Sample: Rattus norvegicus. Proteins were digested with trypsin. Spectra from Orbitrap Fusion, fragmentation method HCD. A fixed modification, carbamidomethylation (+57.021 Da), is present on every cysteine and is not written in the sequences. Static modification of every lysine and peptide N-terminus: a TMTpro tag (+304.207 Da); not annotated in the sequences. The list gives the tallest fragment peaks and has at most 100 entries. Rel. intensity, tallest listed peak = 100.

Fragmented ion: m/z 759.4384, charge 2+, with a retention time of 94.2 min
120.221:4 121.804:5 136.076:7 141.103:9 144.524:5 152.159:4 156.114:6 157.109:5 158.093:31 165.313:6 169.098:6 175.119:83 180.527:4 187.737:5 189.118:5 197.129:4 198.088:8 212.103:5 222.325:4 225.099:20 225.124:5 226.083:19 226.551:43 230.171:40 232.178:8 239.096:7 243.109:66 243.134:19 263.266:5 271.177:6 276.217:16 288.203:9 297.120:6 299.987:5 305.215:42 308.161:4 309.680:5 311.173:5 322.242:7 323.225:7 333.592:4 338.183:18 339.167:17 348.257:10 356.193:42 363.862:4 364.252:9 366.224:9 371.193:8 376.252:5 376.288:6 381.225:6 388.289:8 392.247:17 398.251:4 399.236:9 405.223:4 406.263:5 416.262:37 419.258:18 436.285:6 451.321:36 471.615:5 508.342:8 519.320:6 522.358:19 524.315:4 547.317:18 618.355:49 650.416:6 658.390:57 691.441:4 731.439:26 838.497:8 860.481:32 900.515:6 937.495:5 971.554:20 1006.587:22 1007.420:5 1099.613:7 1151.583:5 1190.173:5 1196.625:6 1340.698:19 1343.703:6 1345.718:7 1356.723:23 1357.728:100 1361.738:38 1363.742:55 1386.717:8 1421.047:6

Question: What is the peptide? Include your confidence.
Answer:
1. NQALELEQLR (0.99)

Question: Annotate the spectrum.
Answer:
| m/z | ion |
|---|---|
| 157.109 | y1-H2O |
| 158.093 | y1-NH3 |
| 175.119 | y1 |
| 271.177 | y2-NH3 |
| 288.203 | y2 |
| 305.215 | whole tag |
| 371.193 | int LEQ |
| 398.251 | y3-H2O |
| 399.236 | y3-NH3 |
| 416.262 | y3 |
| 419.258 | b1 |
| 519.320 | a2 |
| 547.317 | b2 |
| 618.355 | b3 |
| 658.390 | y5 |
| 731.439 | b4 |
| 860.481 | b5 |
| 900.515 | y7 |
| 971.554 | y8 |
| 1099.613 | y9 |

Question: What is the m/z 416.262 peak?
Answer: The peak at m/z 416.262 comes from y3, that is, the last 3 residues (QLR), charge 1+.

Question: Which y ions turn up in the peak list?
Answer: y1, y2, y3, y5, y7, y8 and y9.

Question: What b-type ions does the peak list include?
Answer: b1, b2, b3, b4 and b5.